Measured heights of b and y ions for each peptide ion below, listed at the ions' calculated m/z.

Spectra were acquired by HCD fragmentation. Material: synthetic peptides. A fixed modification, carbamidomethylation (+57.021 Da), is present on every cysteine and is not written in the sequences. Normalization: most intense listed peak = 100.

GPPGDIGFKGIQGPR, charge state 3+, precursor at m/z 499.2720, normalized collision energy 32
BEGIN PEAKS
> 1244.675, 1 "y12+"
> 1187.653, 1 "y11+"
> 1072.626, 1 "y10+"
> 959.542, 14 "y9+"
> 902.521, 4 "y8+"
> 755.452, 8 "y7+"
> 719.894, 1 "y14++"
> 671.367, 100 "y13++"
> 627.357, 16 "y6+"
> 622.841, 14 "y12++"
> 594.330, 6 "y11++"
> 570.336, 2 "y5+"
> 536.817, 14 "y10++"
> 480.275, 8 "y9++"
> 457.252, 4 "y4+"
> 451.764, 1 "y8++"
> 435.229, 1 "b9++"
> 424.183, 1 "b5+"
> 378.230, 1 "y7++"
> 329.193, 3 "y3+"
> 309.156, 1 "b4+"
> 272.172, 1 "y2+"
> 252.134, 1 "b3+"
> 175.119, 2 "y1+"
> 165.100, 1 "y3++"
> 155.081, 15 "b2+"
END PEAKS

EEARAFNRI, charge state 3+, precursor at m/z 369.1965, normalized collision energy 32
BEGIN PEAKS
> 620.352, 41 "y5+"
> 549.314, 38 "y4+"
> 488.770, 29 "y8++"
> 424.248, 100 "y7++"
> 402.246, 87 "y3+"
> 388.730, 40 "y6++"
> 288.203, 90 "y2+"
> 132.102, 5 "y1+"
END PEAKS

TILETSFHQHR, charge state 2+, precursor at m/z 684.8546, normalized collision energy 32
BEGIN PEAKS
> 1154.570, 68 "y9+"
> 1041.486, 60 "y8+"
> 912.443, 76 "y7+"
> 811.396, 31 "y6+"
> 724.364, 26 "y5+"
> 577.789, 67 "y9++"
> 577.295, 37 "y4+"
> 521.247, 17 "y8++"
> 456.725, 21 "y7++"
> 440.236, 27 "y3+"
> 328.223, 17 "b3+"
> 312.178, 21 "y2+"
> 215.139, 100 "b2+"
> 175.119, 69 "y1+"
END PEAKS

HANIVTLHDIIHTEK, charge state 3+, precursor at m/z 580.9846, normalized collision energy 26
BEGIN PEAKS
> 1105.600, 21 "y9+"
> 992.516, 45 "y8+"
> 855.457, 90 "y7+"
> 802.444, 80 "y14++"
> 766.925, 72 "y13++"
> 749.430, 53 "b7+"
> 740.430, 23 "y6+"
> 733.399, 18 "b13++"
> 682.875, 24 "b12++"
> 653.362, 20 "y11++"
> 636.346, 51 "b6+"
> 627.346, 29 "y5+"
> 557.804, 25 "b10++"
> 553.304, 38 "y9++"
> 535.299, 26 "b5+"
> 514.262, 26 "y4+"
> 501.262, 100 "b9++"
> 496.762, 93 "y8++"
> 443.748, 23 "b8++"
> 436.230, 26 "b4+"
> 377.203, 26 "y3+"
> 276.155, 19 "y2+"
> 209.103, 52 "b2+"
> 147.113, 54 "y1+"
END PEAKS

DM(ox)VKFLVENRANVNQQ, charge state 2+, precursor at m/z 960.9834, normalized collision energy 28
BEGIN PEAKS
> 1559.829, 4 "y13+"
> 1433.721, 3 "b12+"
> 1431.734, 48 "y12+"
> 1319.678, 4 "b11+"
> 1284.666, 50 "y11+"
> 1248.641, 3 "b10+"
> 1171.581, 58 "y10+"
> 1072.513, 57 "y9+"
> 978.496, 6 "b8+"
> 943.470, 46 "y8+"
> 903.470, 27 "y15++"
> 887.949, 46 "b15++"
> 849.454, 17 "b7+"
> 829.952, 11 "y14++"
> 829.427, 12 "y7+"
> 823.920, 18 "b14++"
> 780.418, 39 "y13++"
> 766.898, 13 "b13++"
> 750.385, 22 "b6+"
> 717.364, 10 "b12++"
> 637.301, 37 "b5+"
> 602.289, 4 "y5+"
> 490.233, 12 "b4+"
> 488.246, 7 "y4+"
> 389.178, 27 "y3+"
> 362.138, 50 "b3+"
> 275.135, 14 "y2+"
> 263.070, 100 "b2+"
> 147.076, 12 "y1+"
END PEAKS

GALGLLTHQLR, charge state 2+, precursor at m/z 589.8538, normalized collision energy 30
BEGIN PEAKS
> 1050.642, 4 "y9+"
> 937.558, 57 "y8+"
> 880.536, 20 "y7+"
> 767.452, 93 "y6+"
> 763.446, 4 "b8+"
> 654.368, 100 "y5+"
> 626.387, 4 "b7+"
> 561.343, 15 "y10++"
> 553.320, 48 "y4+"
> 525.825, 60 "y9++"
> 525.340, 8 "b6+"
> 469.283, 62 "y8++"
> 440.772, 13 "y7++"
> 416.262, 19 "y3+"
> 412.255, 31 "b5+"
> 327.688, 5 "y5++"
> 299.171, 58 "b4+"
> 288.203, 13 "y2+"
> 242.150, 20 "b3+"
> 175.119, 25 "y1+"
> 129.066, 9 "b2+"
END PEAKS

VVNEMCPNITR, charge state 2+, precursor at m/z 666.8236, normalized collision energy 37
BEGIN PEAKS
> 1233.571, 5 "y10+"
> 1134.503, 79 "y9+"
> 1020.460, 31 "y8+"
> 891.418, 76 "y7+"
> 760.377, 75 "y6+"
> 600.346, 100 "y5+"
> 503.294, 5 "y4+"
> 442.230, 8 "b4+"
> 389.251, 5 "y3+"
> 380.692, 1 "y6++"
> 313.187, 20 "b3+"
> 300.677, 3 "y5++"
> 276.167, 15 "y2+"
> 199.144, 34 "b2+"
> 175.119, 35 "y1+"
END PEAKS

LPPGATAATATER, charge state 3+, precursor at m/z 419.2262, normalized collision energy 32
BEGIN PEAKS
> 948.474, 15 "y10+"
> 719.368, 12 "y7+"
> 679.377, 20 "b8+"
> 648.331, 18 "y6+"
> 608.340, 41 "b7+"
> 577.294, 54 "y5+"
> 537.303, 16 "b6+"
> 476.246, 43 "y4+"
> 436.255, 9 "b5+"
> 405.209, 36 "y3+"
> 365.218, 9 "b4+"
> 304.162, 23 "y2+"
> 211.144, 39 "b2+"
> 175.119, 100 "y1+"
END PEAKS

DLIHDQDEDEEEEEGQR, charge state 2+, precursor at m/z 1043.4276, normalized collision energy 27
BEGIN PEAKS
> 1744.653, 10 "y14+"
> 1726.656, 4 "b14+"
> 1607.594, 26 "y13+"
> 1597.614, 3 "b13+"
> 1492.567, 12 "y12+"
> 1468.571, 2 "b12+"
> 1364.508, 12 "y11+"
> 1339.528, 3 "b11+"
> 1249.481, 13 "y10+"
> 1210.486, 4 "b10+"
> 1120.439, 8 "y9+"
> 1081.443, 9 "b9+"
> 1005.412, 12 "y8+"
> 985.914, 10 "y16++"
> 966.416, 4 "b8+"
> 929.372, 23 "y15++"
> 876.369, 6 "y7+"
> 872.830, 100 "y14++"
> 863.832, 5 "b14++"
> 837.374, 11 "b7+"
> 747.327, 7 "y6+"
> 722.347, 9 "b6+"
> 618.284, 7 "y5+"
> 594.288, 16 "b5+"
> 489.242, 8 "y4+"
> 479.261, 22 "b4+"
> 360.199, 11 "y3+"
> 342.202, 2 "b3+"
> 303.178, 1 "y2+"
> 229.118, 9 "b2+"
> 175.119, 5 "y1+"
END PEAKS

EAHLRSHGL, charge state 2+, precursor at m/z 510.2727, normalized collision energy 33
BEGIN PEAKS
> 890.495, 2 "y8+"
> 888.443, 3 "b8+"
> 831.422, 7 "b7+"
> 819.458, 28 "y7+"
> 694.363, 7 "b6+"
> 682.399, 68 "y6+"
> 607.331, 8 "b5+"
> 569.315, 38 "y5+"
> 451.230, 4 "b4+"
> 445.751, 29 "y8++"
> 444.725, 48 "b8++"
> 416.215, 19 "b7++"
> 413.214, 9 "y4+"
> 410.233, 100 "y7++"
> 347.685, 2 "b6++"
> 338.146, 32 "b3+"
> 326.182, 9 "y3+"
> 189.123, 12 "y2+"
> 132.102, 3 "y1+"
END PEAKS